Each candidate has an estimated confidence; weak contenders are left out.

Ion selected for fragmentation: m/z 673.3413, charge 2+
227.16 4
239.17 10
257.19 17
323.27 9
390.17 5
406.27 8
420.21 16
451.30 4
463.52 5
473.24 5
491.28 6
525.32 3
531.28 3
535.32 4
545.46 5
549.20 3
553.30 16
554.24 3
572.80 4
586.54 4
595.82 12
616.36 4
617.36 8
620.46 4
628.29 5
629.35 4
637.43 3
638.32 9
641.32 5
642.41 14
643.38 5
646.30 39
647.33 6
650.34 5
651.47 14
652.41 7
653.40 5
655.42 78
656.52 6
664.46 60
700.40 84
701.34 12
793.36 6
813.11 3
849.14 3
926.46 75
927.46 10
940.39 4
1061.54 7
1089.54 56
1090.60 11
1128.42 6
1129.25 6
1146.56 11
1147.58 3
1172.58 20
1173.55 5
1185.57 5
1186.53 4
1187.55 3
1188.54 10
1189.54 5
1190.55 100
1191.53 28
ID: [TMTpro]-TFFPEYTH
Confidence: 99%
Mods: a TMTpro tag on the N-terminus
Formula: C59[13C]7H89N11[15N]2O17
Precursor mass error: +0.4 ppm
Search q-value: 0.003
Species: Homo sapiens
Order not shown by the fragments: none
Marked peaks: 239.17 (y2-H2O), 257.19 (y2), 406.27 (b1), 420.21 (y3), 525.32 (a2), 531.28 (y4-H2O), 535.32 (b2-H2O), 549.20 (y4), 553.30 (b2), 554.24 (b2 M+1), 628.29 (y5-H2O), 646.30 (y5), 647.33 (y5 M+1), 664.46 (precursor-H2O++), 700.40 (b3), 701.34 (b3 M+1), 793.36 (y6), 926.46 (b5), 927.46 (b5 M+1), 940.39 (y7), 1061.54 (a6), 1089.54 (b6), 1090.60 (b6 M+1), 1172.58 (b7-H2O), 1173.55 (b7-H2O M+1), 1190.55 (b7), 1191.53 (b7 M+1)

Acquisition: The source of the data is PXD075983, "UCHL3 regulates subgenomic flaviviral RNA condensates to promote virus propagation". The sample under study is from Homo sapiens. Recorded for this sample: strain: HEK293; material: streptavidin pulldown of cell lysate; extract: biotinylated proteins (BASU proximity labelling, streptavidin enrichment); mixed conditions: ZIKV sfRNA-BoxB or control RNA motif, Zika virus or mock infection. Peptides were generated by digestion with trypsin. Spectra were acquired by CID fragmentation; the instrument was Q Exactive HF. MS2 resolution: low (0.5 m/z tolerance).